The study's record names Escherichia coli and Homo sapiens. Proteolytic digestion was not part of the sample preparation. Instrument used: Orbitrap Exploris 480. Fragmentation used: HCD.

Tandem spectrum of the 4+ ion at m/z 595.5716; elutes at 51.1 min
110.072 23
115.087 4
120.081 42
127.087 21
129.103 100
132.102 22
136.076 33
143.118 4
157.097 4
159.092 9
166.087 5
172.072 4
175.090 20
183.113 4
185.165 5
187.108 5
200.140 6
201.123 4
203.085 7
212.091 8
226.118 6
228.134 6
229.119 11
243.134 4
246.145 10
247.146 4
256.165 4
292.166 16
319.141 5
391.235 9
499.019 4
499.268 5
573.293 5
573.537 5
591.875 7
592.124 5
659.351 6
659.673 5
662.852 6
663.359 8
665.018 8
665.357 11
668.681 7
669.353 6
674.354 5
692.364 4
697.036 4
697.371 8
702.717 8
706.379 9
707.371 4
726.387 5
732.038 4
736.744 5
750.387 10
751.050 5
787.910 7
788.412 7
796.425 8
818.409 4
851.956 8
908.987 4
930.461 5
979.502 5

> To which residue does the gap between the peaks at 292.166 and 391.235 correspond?
The spacing comes out at 99.069. That corresponds to valine (V), residue mass 99.068.

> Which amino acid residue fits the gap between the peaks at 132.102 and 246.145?
The gap equals 114.043 and corresponds to asparagine (N), which has a residue mass of 114.043.

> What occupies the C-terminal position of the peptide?
The residue is leucine or isoleucine (L/I).

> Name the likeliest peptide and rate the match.
#1 YKVVQGHRQLDSYKNGFLNL, 99%

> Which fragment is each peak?
m/z 110.072: imm(H)
m/z 120.081: imm(F)
m/z 132.102: y1
m/z 136.076: imm(Y)
m/z 228.134: y2-H2O
m/z 229.119: y2-NH3
m/z 246.145: y2
m/z 292.166: b2
m/z 319.141: NGF internal
m/z 391.235: b3
m/z 674.354: b17+++
m/z 697.371: b12-H2O++
m/z 706.379: b12++
m/z 787.910: b13++
m/z 788.412: b13++ isotope
m/z 851.956: b14++
m/z 908.987: b15++

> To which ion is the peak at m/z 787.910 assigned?
m/z 787.910 is due to b13++, that is, the first 13 residues (YKVVQGHRQLDSY), charge 2+.